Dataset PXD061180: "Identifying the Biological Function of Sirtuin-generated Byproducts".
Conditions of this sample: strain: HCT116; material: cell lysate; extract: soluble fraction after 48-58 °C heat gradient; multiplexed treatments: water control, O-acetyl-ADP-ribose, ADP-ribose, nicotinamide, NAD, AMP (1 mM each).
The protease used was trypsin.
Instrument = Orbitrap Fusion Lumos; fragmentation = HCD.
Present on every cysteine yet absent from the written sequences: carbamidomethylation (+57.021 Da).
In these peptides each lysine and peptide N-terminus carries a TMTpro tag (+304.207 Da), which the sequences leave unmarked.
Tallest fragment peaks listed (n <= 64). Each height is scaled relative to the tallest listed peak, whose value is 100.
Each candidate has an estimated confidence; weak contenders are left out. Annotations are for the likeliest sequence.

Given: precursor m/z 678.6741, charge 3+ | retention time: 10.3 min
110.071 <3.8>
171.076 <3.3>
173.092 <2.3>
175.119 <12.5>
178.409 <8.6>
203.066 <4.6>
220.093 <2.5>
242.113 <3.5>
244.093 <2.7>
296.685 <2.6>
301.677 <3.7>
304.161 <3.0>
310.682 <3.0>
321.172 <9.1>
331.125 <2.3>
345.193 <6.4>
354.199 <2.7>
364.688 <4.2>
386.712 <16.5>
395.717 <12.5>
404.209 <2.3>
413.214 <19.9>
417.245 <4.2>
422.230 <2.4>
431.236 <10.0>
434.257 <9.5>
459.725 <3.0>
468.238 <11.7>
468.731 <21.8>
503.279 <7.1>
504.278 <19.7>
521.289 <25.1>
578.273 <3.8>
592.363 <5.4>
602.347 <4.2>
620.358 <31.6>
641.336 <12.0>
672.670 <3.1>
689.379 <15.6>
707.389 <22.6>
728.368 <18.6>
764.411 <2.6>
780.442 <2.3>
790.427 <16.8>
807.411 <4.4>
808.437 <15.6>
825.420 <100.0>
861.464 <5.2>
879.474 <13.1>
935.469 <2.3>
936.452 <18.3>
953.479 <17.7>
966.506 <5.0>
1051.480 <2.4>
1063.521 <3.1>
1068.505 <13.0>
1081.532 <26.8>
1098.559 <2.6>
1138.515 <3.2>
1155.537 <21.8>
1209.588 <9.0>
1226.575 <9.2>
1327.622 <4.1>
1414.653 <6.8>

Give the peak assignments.
y1 +R 175.119, y2 +E 304.161, y3 +L 417.245, y4 +S 504.278, y5 +H 641.336, y5²⁺ 321.172, y6 +S 728.368, y6²⁺ 364.688, y7 +P 825.420, y7²⁺ 413.214, y8 +Q 953.479, y9 +D 1068.505, y10 +S 1155.537, y10²⁺ 578.273, y11 +A 1226.575, y12 +T 1327.622, y13 +S 1414.653, b1 +E 434.257, b2 +S 521.289, b3 +V 620.358, b4 +S 707.389, b5 +T 808.437, b6 +A 879.474, b7 +S 966.506, b8 +D 1081.532, b9 +Q 1209.588, y7-H2O 807.411, y7-H2O²⁺ 404.209, y8-H2O 935.469, y8-NH3 936.452, y8-H2O²⁺ 468.238, y8-NH3²⁺ 468.731, y9-NH3 1051.480, y10-NH3 1138.515, b2-H2O 503.279, b3-H2O 602.347, b4-H2O 689.379, b5-H2O 790.427, b6-H2O 861.464, b8-H2O 1063.521, a3 592.363, a5 780.442, precursor-H2O³⁺ 672.670, int TA 173.092, int SD 203.066, int DQ 244.093, int SDQ 331.125, imm. H 110.071

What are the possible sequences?
1. ESVSTASDQPSHSLER: 0.99

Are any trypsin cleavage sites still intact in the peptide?
No, none.

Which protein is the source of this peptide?
Partitioning defective 3 homolog (PARD3, Q8TEW0), residues 961 to 976.

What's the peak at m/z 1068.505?
m/z: 1068.505 | Ion: y9 | Description: the last 9 residues (DQPSHSLER), charge 1+

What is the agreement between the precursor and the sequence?
The calculated m/z comes out at 678.6735, for an error of +0.9 ppm.